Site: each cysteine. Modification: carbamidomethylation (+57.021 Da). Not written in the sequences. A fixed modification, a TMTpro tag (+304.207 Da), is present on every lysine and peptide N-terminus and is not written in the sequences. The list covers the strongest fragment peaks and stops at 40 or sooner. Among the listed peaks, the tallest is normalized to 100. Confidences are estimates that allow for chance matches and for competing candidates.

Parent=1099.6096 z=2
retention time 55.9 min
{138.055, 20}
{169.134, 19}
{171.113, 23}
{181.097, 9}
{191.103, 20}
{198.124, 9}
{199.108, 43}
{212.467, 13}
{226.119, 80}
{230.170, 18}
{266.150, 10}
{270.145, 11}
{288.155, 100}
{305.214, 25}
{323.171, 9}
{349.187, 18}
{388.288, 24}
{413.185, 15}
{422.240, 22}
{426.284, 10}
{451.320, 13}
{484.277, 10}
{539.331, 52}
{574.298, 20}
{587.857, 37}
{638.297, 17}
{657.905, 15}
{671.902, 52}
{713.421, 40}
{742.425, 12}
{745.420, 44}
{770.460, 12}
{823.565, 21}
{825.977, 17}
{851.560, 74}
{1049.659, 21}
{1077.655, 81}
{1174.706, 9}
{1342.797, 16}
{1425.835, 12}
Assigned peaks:
- 191.103: y(2)
- 288.155: y(3)
- 484.277: y(5)
- 851.560: b(3)
- 1077.655: b(5)
- 1174.706: b(6)
- 1342.797: b(8)
- 671.902: b(8)++
- 745.420: b(9)++
- 270.145: y(3)-H2O
- 1425.835: b(9)-CH4SO
- 823.565: a(3)
- 1049.659: a(5)
- 171.113: int(PT-CO)
- 181.097: int(PT-H2O)
- 198.124: int(PQ-CO)
- 199.108: int(PT)
- 226.119: int(PQ)
- 266.150: int(PPA)
- 323.171: int(PQP)
- 413.185: int(PPAM[+15.9949])
- 422.240: int(PQPV)
- 638.297: int(PPAM[+15.9949]PQ)
- 305.214: tag ion
Suggested sequence: GGKPEPPAM[+15.9949]PQPVPTA
Probability correct: 0.99
Other contenders: n/a
PTMs: oxidation on M9
Mass error: -0.7 ppm
Intensity explained: 68%
Bonds covered: 8 of 15
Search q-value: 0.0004
Taxon: Mus musculus
Measured neutral mass: 2197.205 Da
Residues the ladder does not order: G1-K3, P4-E5, P7-A8, P10-Q11, P12-V13, T15-A16

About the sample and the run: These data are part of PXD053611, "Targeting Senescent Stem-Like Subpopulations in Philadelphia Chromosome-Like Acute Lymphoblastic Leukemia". Sample: Mus musculus. Sample details: run type: fraction series; material: leukemia cells from xenograft; health: CRLF2-rearranged Ph-like B-cell acute lymphoblastic leukemia; treatment: ruxolitinib in vivo; extract: TiO2 phosphopeptide enrichment; mixed channels: ruxolitinib 0, 3, 7, 28, 56 days in two xenograft models; fraction: 16. Cleavage enzyme: trypsin. Spectra were acquired by HCD fragmentation; the instrument was Q Exactive HF.